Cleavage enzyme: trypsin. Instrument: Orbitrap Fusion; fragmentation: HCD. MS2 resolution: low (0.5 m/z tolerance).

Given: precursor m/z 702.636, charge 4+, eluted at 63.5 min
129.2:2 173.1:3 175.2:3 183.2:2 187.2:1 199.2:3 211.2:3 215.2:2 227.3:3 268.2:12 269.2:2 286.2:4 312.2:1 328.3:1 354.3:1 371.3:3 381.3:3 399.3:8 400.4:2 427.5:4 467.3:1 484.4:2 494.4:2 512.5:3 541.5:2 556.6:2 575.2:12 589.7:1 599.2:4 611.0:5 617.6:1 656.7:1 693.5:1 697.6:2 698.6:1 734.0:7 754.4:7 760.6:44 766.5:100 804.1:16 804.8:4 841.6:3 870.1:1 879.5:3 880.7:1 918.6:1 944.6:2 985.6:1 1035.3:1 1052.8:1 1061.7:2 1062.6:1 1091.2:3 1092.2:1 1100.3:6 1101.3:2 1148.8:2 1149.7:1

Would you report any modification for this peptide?
No reportable modification.

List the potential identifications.
- ATLLLPPTLMAASSEDDIDRRPIRR, near certain, 99%

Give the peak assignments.
173.1 = b2, 175.2 = y1, 268.2 = b3-H2O, 286.2 = b3, 371.3 = a4, 381.3 = b4-H2O, 399.3 = b4, 400.4 = b4 13C, 427.5 = y6++, 494.4 = b5-H2O, 512.5 = b5, 766.5 = y20+++, 804.1 = y21+++, 841.6 = y22+++, 1091.2 = y19-H2O++, 1100.3 = y19++

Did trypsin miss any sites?
Count: 2. Location: after R20 and R24.